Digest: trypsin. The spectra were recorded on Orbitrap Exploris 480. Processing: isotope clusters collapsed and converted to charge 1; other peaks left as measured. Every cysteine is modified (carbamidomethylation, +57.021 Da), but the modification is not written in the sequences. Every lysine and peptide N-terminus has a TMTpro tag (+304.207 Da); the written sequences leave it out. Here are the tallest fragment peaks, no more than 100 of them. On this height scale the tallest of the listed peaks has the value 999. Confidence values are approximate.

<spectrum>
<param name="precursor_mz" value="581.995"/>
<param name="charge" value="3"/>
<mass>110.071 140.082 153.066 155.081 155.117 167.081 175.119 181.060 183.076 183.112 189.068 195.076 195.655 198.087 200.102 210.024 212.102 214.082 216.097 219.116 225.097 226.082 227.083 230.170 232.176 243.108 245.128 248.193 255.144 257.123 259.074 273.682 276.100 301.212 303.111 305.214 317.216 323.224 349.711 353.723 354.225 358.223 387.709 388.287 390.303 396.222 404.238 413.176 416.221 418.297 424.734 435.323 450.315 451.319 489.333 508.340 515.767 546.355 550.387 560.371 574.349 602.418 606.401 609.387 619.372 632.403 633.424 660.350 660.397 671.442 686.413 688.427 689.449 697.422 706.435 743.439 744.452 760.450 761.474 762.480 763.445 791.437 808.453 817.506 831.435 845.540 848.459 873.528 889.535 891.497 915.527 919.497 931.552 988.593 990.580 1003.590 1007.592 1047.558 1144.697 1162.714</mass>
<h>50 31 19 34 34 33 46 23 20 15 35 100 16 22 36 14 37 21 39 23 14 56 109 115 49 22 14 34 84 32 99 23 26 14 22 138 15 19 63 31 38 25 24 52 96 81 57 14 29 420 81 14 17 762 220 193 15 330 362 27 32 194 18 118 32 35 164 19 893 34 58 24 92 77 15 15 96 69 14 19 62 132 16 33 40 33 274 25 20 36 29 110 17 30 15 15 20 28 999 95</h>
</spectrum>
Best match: LQNMGAQM(ox)VK, 99%
Elemental formula: C62[13C]14H132N16[15N]4O21S2 | Calculated mass: 1742.9668 Da | Share of listed intensity explained: 49% | Cleavages seen: 9 of 9 | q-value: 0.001 | Precursor neutral mass: 1742.963 Da | Order taken from the database: none
Annotated peaks:
internal MG 189.07
internal AQ 200.10
internal QN 243.11
internal GAQ 257.12
internal QM(ox) 276.10
internal NMG 303.11
intact tag 305.21
a1 390.30
b1 418.30
y1 451.32
b2 546.36
y2 550.39
a3 632.40
y3-CH4SO 633.42
b3 660.40
y3 697.42
a4 763.45
b4 791.44
y4-NH3 808.45
b5-NH3 831.44
b5 848.46
y6-CH4SO 889.54
a6 891.50
b6 919.50
b7 1047.56